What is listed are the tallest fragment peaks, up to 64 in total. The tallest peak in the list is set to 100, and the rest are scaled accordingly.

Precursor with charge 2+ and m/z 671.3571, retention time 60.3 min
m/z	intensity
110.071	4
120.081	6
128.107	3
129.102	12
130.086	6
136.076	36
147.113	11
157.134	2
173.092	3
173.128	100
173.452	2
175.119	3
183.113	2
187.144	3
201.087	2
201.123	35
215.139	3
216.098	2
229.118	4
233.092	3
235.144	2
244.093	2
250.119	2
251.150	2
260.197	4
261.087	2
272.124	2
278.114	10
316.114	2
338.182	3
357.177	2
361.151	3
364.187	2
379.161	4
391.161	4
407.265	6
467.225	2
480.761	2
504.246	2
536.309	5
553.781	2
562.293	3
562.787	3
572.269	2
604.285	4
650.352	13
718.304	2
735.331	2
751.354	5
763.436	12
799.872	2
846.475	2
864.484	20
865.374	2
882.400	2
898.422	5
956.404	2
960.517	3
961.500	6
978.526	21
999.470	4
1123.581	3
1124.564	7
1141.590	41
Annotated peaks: [(147.113, "y1 +K"), (260.197, "y2 +I"), (407.265, "y3 +F"), (536.309, "y4 +E"), (650.352, "y5 +N"), (763.436, "y6 +L"), (864.484, "y7 +T"), (978.526, "y8 +N"), (1141.590, "y9 +Y"), (201.123, "b2 +TV"), (364.187, "b3 +Y"), (129.102, "y1-H2O"), (130.086, "y1-NH3"), (846.475, "y7-H2O"), (960.517, "y8-H2O"), (961.500, "y8-NH3"), (480.761, "y8-H2O 2+"), (1123.581, "y9-H2O"), (1124.564, "y9-NH3"), (562.293, "y9-H2O 2+"), (562.787, "y9-NH3 2+"), (183.113, "b2-H2O"), (173.128, "a2"), (187.144, "int. TL-CO"), (215.139, "int. TL"), (216.098, "int. NT"), (244.093, "int. NE"), (250.119, "int. YN-CO"), (278.114, "int. YN"), (357.177, "int. LNE"), (361.151, "int. YNT-H2O"), (379.161, "int. YNT"), (391.161, "int. NEF"), (504.246, "int. LNEF"), (120.081, "immonium F"), (136.076, "immonium Y")]
Suggested sequence: TVYNTLNEFIK [99%]
Modifications: none | Elemental formula: C62H96N14O19 | Theoretical neutral mass: 1340.6976 Da | Precursor mass error: +1.5 ppm | Matched intensity: 85% | Backbone bonds with an ion: 9 of 10 | From protein: PHP/AAA ATPase domain-containing protein (SMUL_1512, A0AA86AND0) | Position in protein: 785-795 | Species: Sulfurospirillum multivorans | Stretches of unproven order: T1-V2

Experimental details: The study's record names Sulfurospirillum multivorans and Sulfurospirillum cavolei NBRC 109482. Recorded for this sample: material: cells; extract: crude extract, short SDS gel cleanup. Cleavage enzyme: trypsin. Setup: Orbitrap Fusion, HCD.